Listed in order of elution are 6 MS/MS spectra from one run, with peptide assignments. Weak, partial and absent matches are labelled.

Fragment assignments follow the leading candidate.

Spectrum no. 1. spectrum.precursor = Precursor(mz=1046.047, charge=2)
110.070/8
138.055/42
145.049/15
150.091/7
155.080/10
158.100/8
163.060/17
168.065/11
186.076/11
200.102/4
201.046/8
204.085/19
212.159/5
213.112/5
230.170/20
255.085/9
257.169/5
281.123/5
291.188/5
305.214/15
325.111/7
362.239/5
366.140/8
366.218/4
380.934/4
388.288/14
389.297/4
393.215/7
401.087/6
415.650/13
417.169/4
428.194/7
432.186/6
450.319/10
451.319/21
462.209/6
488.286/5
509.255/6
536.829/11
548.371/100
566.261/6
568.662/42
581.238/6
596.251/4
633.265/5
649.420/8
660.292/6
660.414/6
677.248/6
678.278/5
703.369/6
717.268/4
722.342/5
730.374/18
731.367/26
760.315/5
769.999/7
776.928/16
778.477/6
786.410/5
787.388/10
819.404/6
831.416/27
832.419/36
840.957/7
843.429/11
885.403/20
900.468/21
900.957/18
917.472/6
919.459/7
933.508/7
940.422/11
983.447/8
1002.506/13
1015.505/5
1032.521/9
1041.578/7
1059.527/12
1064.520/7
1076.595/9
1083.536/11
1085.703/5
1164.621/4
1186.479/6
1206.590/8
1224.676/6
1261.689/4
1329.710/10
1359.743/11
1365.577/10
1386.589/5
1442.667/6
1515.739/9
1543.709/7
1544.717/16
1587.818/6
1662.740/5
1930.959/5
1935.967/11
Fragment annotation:
548.371	y2
831.416	b6
451.319	y1
730.374	b5
305.214	tag ion
1076.595	y7
649.420	y3
1543.709	b13
1442.667	b12
778.477	y4
1015.505	b8
Top candidate: [+304.2071]-AED[-18.0106]GATPSPSNETPK[+304.2071], low, 45% or [+304.2071]-AE[-18.0106]DGATPSPSNETPK[+304.2071], very low, 35%
Localization is not certain.
Protein match: Myristoylated alanine-rich C-kinase substrate (MARCKS, P29966)

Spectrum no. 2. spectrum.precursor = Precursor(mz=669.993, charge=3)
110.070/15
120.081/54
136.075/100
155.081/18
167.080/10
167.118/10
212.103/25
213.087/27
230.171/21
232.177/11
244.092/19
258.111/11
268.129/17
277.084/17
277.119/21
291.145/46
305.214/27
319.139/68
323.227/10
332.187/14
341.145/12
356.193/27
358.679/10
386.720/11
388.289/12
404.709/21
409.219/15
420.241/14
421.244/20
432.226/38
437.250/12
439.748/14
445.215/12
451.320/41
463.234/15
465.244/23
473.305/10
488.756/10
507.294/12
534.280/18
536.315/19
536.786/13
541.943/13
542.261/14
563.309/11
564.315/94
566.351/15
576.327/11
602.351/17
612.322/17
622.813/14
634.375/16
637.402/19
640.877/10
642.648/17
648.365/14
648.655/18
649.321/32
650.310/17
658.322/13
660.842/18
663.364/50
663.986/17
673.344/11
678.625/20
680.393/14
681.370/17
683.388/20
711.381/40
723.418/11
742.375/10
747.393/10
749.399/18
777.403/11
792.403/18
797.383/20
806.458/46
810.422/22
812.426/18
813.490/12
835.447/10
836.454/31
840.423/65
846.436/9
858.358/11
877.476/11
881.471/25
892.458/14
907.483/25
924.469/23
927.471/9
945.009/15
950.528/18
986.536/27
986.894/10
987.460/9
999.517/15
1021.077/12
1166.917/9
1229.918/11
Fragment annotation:
564.315	b2
840.423	b4
120.081	imm F
663.364	y3-H2O
451.320	y1
711.381	b3
305.214	tag ion
924.469	y5
465.244	b1
810.422	y4
683.388	a3
536.315	a2
792.403	y4-H2O
812.426	a4
663.986	p-H2O+++
681.370	y3
566.351	y2
332.187	y3-H2O++
341.145	PNE internal
437.250	a1
987.460	b5
Top candidate: [+304.2071]-C[+57.0215]VFEM[+15.9949]PNEN[+0.9840]DK[+304.2071], medium, 70% or [+304.2071]-C[+57.0215]VFEM[+15.9949]PN[+0.9840]ENDK[+304.2071], very low, 20%
Localization is not certain.
Protein match: Vesicle-associated membrane protein-associated protein A (VAPA, Q9P0L0)

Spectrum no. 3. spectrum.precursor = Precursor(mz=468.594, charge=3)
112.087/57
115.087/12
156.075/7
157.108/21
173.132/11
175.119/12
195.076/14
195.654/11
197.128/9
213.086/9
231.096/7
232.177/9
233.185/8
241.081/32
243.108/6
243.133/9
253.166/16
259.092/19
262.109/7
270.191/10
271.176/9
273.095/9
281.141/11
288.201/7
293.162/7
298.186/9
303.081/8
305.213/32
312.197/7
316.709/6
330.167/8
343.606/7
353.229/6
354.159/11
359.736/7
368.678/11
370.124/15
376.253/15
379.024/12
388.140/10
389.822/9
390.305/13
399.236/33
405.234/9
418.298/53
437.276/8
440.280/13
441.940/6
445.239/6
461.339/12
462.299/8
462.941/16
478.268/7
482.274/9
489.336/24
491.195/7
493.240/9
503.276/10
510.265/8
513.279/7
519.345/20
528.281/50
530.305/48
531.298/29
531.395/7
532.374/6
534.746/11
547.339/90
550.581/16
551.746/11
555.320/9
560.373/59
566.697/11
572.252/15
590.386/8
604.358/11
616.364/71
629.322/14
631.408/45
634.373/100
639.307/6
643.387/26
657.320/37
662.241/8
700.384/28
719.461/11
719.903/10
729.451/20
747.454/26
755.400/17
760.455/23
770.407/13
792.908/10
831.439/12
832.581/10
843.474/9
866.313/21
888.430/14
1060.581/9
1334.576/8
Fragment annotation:
634.373	b3
547.339	b2
616.364	b3-H2O
112.087	imm R-NH3
418.298	b1
528.281	y4
657.320	y5
399.236	y3
305.213	tag ion
747.454	b4
157.108	y1-H2O
729.451	b4-H2O
519.345	a2
370.124	EEE[-18.0106] internal
770.407	y6
390.305	a1
175.119	y1
719.461	a4
270.191	y2-H2O
271.176	y2-NH3
330.167	ESL internal
510.265	y4-H2O
288.201	y2
639.307	y5-H2O
Top candidate: [+304.2071]-IESLEEE[-18.0106]IR, medium, 80% or [+304.2071]-IESLEE[-18.0106]EIR, very low, 5%
Localization is not certain.
Protein match: Glial fibrillary acidic protein (GFAP, P14136)

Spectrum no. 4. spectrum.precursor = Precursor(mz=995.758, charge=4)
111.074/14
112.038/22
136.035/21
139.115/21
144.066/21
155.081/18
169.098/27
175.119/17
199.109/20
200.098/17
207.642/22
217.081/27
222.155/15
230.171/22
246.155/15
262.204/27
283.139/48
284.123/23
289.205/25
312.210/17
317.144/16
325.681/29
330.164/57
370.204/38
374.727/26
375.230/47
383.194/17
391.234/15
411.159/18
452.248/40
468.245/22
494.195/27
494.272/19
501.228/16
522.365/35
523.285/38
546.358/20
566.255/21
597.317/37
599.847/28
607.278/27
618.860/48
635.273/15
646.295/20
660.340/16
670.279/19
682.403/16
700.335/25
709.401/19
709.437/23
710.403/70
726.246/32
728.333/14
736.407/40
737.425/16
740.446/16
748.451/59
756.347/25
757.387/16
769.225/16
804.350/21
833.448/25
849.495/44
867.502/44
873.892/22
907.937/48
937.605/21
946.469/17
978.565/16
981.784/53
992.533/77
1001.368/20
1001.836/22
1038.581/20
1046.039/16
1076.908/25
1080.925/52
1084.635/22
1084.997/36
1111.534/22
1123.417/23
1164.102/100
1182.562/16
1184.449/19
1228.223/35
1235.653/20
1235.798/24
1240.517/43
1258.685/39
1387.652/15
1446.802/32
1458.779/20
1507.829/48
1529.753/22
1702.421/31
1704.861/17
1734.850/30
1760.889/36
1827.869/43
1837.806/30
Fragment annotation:
992.533	b6
710.403	b3
748.451	y4
375.230	y4++ 13C
849.495	y5
597.317	b2
374.727	y4++
682.403	a3
Top candidate: [+304.2071]-EYIPGQPPLSQSSDSSPTRN[+0.9840]SEPAGLETPEAK[+304.2071] isolated at M+1, low, 40% or [+304.2071]-EYIPGQPPLSQ[+0.9840]SSDSSPTRNSEPAGLETPEAK[+304.2071] isolated at M+1, very low, 15%

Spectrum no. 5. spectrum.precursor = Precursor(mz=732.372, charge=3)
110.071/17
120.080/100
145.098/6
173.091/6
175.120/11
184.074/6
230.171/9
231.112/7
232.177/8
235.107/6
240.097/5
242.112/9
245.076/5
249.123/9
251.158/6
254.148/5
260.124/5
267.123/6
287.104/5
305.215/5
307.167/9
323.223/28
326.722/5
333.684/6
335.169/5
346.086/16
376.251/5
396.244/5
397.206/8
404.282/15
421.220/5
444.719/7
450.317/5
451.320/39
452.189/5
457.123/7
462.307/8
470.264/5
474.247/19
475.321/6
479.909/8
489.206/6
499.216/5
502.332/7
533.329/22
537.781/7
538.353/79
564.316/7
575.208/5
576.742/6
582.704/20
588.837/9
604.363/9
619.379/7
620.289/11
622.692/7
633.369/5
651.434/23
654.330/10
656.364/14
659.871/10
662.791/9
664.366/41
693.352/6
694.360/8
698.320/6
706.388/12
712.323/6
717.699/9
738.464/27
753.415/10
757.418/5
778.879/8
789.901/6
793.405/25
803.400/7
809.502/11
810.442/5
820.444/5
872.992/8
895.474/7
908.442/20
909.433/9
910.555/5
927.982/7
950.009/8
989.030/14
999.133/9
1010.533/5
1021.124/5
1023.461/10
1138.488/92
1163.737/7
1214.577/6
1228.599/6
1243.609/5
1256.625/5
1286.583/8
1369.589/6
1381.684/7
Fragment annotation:
120.080	imm F
1138.488	b7
538.353	y2
664.366	b3
451.320	y1
738.464	y4
793.405	b4
651.434	y3
533.329	b2
908.442	b5
346.086	DDD internal
404.282	b1
809.502	y5
1023.461	b6
249.123	FT internal
242.112	TAS-H2O internal
231.112	FT-H2O internal
173.091	TA internal
145.098	TA-CO internal
910.555	y6
305.215	tag ion
260.124	TAS internal
245.076	ED internal
Top candidate: [+304.2071]-VEMEDDDFTASLSK[+304.2071], high, 99%
Calculated monoisotopic mass: 2194.0961 Da; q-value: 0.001; Protein match: Voltage-dependent calcium channel subunit alpha-2/delta-1 (CACNA2D1, P54289); Termini: one end was not made by the enzyme

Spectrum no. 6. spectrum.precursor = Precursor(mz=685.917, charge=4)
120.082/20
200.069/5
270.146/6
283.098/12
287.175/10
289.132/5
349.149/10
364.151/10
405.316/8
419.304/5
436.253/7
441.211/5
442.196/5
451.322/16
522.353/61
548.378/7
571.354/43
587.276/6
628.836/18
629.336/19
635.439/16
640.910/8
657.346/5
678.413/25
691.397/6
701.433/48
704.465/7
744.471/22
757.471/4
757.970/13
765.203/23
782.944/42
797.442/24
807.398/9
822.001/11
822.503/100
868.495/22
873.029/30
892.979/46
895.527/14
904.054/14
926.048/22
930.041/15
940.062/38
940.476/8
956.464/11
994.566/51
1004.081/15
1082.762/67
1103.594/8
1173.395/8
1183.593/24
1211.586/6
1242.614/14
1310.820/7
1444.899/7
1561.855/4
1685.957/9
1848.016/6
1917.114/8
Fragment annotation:
822.503	b12++ 13C
522.353	y2
994.566	b15-H2O++
701.433	b10++
571.354	b8++
120.082	imm F
451.322	y1
635.439	y3
930.041	b14-H2O++
895.527	b13++
757.970	b11++
822.001	b12++
364.151	FSE internal
Top candidate: [+304.2071]-LTALGRPQFLLQFSEVLAK[+304.2071] isolated at M+1, fairly high, 90%
Calculated monoisotopic mass: 2738.6344 Da; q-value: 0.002; Protein match: Proline dehydrogenase 1, mitochondrial (PRODH, O43272)

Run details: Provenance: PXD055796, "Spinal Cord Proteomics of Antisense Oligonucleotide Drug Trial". The sample analysed here came from Homo sapiens. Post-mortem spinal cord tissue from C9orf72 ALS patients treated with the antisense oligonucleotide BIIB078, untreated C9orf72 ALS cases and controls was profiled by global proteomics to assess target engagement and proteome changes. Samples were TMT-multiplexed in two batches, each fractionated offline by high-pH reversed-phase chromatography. Experimental condition: run type: fraction series; material: spinal cord tissue; extract: high-pH reversed-phase peptide fraction; fraction: 56. Digested with trypsin. Setup: Orbitrap Astral, HCD.